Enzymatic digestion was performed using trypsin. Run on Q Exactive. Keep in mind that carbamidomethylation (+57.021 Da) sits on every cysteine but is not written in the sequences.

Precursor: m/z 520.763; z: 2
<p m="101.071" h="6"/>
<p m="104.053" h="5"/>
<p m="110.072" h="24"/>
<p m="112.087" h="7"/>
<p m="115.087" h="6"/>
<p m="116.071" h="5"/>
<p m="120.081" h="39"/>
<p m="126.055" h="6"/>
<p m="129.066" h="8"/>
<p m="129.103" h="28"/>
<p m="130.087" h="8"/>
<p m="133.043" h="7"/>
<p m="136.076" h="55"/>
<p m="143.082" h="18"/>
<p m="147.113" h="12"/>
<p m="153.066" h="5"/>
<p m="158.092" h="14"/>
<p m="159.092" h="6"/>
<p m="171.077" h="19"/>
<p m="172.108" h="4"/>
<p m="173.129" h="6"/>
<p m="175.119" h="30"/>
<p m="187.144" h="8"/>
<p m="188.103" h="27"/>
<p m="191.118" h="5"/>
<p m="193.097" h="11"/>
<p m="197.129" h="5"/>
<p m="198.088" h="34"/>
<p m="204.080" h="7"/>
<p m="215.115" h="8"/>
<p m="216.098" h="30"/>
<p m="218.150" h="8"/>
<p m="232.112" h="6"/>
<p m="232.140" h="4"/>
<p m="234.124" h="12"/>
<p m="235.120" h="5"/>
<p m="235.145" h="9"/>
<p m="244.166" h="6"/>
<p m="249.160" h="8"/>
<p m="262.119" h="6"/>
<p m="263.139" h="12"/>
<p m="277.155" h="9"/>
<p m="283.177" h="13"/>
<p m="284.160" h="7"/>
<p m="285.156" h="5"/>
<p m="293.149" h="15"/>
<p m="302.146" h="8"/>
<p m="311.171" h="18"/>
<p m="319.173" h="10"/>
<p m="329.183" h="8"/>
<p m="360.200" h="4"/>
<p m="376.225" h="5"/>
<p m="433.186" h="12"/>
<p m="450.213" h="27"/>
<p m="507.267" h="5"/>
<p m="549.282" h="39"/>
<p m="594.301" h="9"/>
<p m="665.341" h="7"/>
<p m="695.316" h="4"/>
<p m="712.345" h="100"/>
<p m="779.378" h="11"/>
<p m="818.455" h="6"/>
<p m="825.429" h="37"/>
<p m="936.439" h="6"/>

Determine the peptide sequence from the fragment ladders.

The precursor appears at m/z 520.763 with charge 2+; its neutral mass is 1039.511 Da.

Series: y; read from: C-terminus; start: water plus a proton (19.018):
y1 175.119: +156.101 = R
y2 232.140: +57.021 = G
y3 319.173: +87.033 = S
y4 450.213: +131.040 = M
y5 549.282: +99.069 = V
y6 712.345: +163.063 = Y
y7 825.429: +113.084 = L/I
Remainder from the last y ion to MH+: 215.09 = possibly N + T, or Q + S (order not shown)

b series read N-terminus first; origin at a proton (1.007):
b2 216.098: +215.091 = possibly N + T, or Q + S (order not shown)
b3 329.183: +113.085 = L/I

What the steps support is [215.091 Da]LYVMSGR; they leave the rest open. Mass does not tell L from I, so L stands for either.

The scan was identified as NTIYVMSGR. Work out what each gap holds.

215.091 = NT (calculated 215.091)
Total: 1039.512 Da calculated, 1039.511 Da from the precursor.

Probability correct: 99%
Identified fragments: 712.345 y6 | 136.076 imm(Y) | 549.282 y5 | 825.429 y7 | 198.088 b2-H2O | 216.098 b2 | 175.119 y1 | 188.103 a2 | 450.213 y4 | 311.171 b3-H2O | 158.092 y1-NH3 | 263.139 internal YV | 433.186 y4-NH3 | 319.173 y3 | 235.145 internal YV-CO | 277.155 internal IY | 215.115 y2-NH3 | 302.146 y3-NH3 | 249.160 internal IY-CO | 329.183 b3 | 112.087 imm(R-NH3) | 507.267 internal IYVM | 376.225 internal IYV | 104.053 imm(M) | 695.316 y6-NH3 | 232.140 y2